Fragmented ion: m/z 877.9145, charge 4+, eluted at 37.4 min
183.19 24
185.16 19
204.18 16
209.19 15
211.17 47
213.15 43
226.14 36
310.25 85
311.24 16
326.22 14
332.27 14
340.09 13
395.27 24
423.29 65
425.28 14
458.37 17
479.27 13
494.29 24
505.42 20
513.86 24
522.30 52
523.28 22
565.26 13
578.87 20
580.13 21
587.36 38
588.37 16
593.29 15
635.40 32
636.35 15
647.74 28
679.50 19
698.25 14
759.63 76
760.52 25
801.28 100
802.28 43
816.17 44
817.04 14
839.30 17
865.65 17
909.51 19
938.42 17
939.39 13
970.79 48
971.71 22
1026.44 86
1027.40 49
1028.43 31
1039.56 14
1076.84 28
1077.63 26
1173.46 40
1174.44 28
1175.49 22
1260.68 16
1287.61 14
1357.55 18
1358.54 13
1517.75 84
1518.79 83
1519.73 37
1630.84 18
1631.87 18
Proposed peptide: AHMEDNCPQFLAPDPLVIPMNHETEVTFQGK
ID confidence: 99%
Modifications: none; Elemental formula: C154H234N40O48S3; Calculated monoisotopic mass: 3507.6261 Da; Precursor error: +0.8 ppm; Cleavages seen: 17 of 30; Neutral mass: 3507.629 Da; Order not fixed by the main ion series: A1-H2, E4-N6, P8-Q9, L11-A12, P13-D14, P15-L16, P19-E23, T24-E25, G30-K31
Assigned peaks: 204.18 = y2; 209.19 = b2; 332.27 = y3; 340.09 = b3; 479.27 = y4; 513.86 = b9^2; 580.13 = y5; 587.36 = b10^2; 647.74 = y17^3; 679.50 = y6; 698.25 = b6; 759.63 = y13^2; 801.28 = b7; 802.28 = b7 M+1; 816.17 = y14^2; 865.65 = y15^2; 909.51 = y8; 970.79 = y17^2; 1026.44 = b9; 1027.40 = b9 M+1; 1076.84 = y19^2; 1173.46 = b10; 1174.44 = b10 M+1; 1357.55 = b12; 1358.54 = b12 M+1; 1517.75 = y13; 1518.79 = y13 M+1; 1630.84 = y14; 1631.87 = y14 M+1

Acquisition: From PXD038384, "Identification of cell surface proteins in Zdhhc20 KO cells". The sample originates from Mus musculus. Sample conditions: material: pancreatic cancer cells; genotype: wild type (parental); extract: cell surface biotinylation enrichment. Digest: trypsin. Run on Orbitrap Fusion Lumos, fragmented with HCD. Expect fragment mass errors of up to 0.5 m/z.